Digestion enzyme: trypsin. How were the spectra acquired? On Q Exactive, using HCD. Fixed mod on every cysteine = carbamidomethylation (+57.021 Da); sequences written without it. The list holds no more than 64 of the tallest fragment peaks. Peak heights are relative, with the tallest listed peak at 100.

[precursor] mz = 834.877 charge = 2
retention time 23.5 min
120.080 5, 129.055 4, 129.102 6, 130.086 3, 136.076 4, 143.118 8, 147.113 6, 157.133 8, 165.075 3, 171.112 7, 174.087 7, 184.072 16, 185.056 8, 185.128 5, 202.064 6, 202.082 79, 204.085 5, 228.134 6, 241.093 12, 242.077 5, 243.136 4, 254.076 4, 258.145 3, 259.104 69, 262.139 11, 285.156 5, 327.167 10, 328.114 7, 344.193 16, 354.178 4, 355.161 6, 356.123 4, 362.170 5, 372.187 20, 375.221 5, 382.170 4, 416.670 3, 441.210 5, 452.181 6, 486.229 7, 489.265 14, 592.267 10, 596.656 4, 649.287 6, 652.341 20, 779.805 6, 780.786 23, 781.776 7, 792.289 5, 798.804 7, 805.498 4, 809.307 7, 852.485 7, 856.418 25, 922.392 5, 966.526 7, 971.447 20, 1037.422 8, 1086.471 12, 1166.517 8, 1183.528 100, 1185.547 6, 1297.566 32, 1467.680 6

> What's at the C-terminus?
Lysine (K)

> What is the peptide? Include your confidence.
NSGINPDDGFYNLDK [almost certain, 99%]

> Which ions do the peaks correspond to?
ion	m/z
y(10)	1183.528
b(2)	202.082
b(3)	259.104
y(11)	1297.566
y(7)	856.418
b(4)	372.187
y(8)	971.447
a(4)	344.193
b(2)-H2O	184.072
y(4)	489.265
b(3)-H2O	241.093
y(9)	1086.471
y(2)	262.139
y(10)++	592.267
b(2)-NH3	185.056
GI-CO internal	143.118
b(5)	486.229
a(2)	174.087
GI internal	171.112
PDD internal	328.114
b(4)-NH3	355.161
y(11)++	649.287
y(13)	1467.680
IN internal	228.134
y(1)	147.113
y(1)-H2O	129.102
GIN internal	285.156
b(3)-NH3	242.077
F immonium	120.080
y(3)	375.221
Y immonium	136.076
b(4)-H2O	354.178
SGI internal	258.145
y(1)-NH3	130.086

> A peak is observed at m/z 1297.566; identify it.
m/z 1297.566 is assigned as y(11), that is, the last 11 residues (NPDDGFYNLDK), charge 1+.